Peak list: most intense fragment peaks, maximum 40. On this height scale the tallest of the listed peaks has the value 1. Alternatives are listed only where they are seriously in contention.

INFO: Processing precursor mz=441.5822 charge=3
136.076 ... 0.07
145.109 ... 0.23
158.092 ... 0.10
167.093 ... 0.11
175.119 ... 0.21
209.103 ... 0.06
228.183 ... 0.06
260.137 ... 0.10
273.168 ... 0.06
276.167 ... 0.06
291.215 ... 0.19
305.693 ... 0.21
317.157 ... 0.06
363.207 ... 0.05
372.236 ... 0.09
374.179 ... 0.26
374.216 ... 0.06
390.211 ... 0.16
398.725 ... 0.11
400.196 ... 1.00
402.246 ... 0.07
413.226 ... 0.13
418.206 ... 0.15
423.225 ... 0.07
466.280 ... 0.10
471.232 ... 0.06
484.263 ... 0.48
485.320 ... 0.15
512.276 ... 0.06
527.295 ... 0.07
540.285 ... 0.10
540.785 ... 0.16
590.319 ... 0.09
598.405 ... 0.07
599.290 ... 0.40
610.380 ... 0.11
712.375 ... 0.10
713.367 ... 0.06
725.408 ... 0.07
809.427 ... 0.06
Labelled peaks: 136.08: imm. Y; 145.11: whole tag; 158.09: y1-NH3; 175.12: y1; 305.69: y3++; 363.21: y4++; 390.21: y5-NH3++; 398.73: y5++; 527.30: b4; 540.29: y8++; 610.38: y3; 725.41: y4
Proposed peptides:
- (itraq4)-VGPEADK(itraq4)YR (99%)
Modifications: an iTRAQ 4-plex tag on the N-terminus and an iTRAQ 4-plex tag on K7; Share of listed intensity explained: 26%; Protein: Fibrinogen gamma chain (FGG, P02679); Residues: 293-301; Precursor neutral mass: 1321.725 Da; Order taken from the database: G2-E4, K7-Y8

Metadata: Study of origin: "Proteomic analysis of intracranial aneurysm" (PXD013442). Origin (species): Homo sapiens. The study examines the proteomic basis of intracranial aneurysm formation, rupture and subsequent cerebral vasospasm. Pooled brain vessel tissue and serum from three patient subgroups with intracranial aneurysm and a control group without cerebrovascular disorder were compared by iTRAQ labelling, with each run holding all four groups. The proteins had been digested by trypsin. The mass spectrometer used was LTQ Orbitrap, with HCD as the fragmentation method.